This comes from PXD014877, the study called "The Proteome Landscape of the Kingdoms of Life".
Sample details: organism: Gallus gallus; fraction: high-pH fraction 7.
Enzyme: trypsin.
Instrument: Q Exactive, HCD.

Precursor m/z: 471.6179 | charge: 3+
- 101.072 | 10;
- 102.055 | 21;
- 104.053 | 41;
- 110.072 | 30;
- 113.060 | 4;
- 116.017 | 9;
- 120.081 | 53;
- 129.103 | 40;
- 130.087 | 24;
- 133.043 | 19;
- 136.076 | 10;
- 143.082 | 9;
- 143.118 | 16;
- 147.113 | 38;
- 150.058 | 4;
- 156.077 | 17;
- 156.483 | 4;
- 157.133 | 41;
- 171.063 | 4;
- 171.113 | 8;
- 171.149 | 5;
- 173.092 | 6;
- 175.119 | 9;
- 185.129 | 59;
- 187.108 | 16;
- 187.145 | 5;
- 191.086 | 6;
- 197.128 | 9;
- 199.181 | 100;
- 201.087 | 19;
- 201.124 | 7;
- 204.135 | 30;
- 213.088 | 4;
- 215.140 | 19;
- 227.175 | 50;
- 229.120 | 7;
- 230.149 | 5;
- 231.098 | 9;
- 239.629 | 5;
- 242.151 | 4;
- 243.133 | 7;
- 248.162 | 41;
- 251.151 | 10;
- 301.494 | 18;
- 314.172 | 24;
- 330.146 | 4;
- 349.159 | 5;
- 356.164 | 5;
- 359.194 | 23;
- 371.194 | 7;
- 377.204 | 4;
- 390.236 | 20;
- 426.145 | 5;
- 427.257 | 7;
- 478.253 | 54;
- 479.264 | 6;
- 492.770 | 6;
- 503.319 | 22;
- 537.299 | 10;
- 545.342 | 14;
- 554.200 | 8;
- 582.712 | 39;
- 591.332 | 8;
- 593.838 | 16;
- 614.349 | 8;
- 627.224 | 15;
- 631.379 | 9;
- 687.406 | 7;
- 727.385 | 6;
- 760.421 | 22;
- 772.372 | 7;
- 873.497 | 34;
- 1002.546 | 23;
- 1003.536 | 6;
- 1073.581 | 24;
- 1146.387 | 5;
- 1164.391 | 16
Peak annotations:
147.113	y1
204.135	y2
390.236	y3
503.319	y4
631.379	y5
760.421	y6
873.497	y7
1002.546	y8
1073.581	y9
537.299	y9^2
593.838	y10^2
227.175	b2
129.103	y1-H2O
130.087	y1-NH3
187.108	y2-NH3
614.349	y5-NH3
492.770	y8-H2O^2
199.181	a2
314.172	internal LAE
371.194	internal LEQ
427.257	internal LLAE
101.072	Imm-Q
102.055	Imm-E
ID: ILLAELEQLK(cm)GK
Conf.: more likely than not, 75%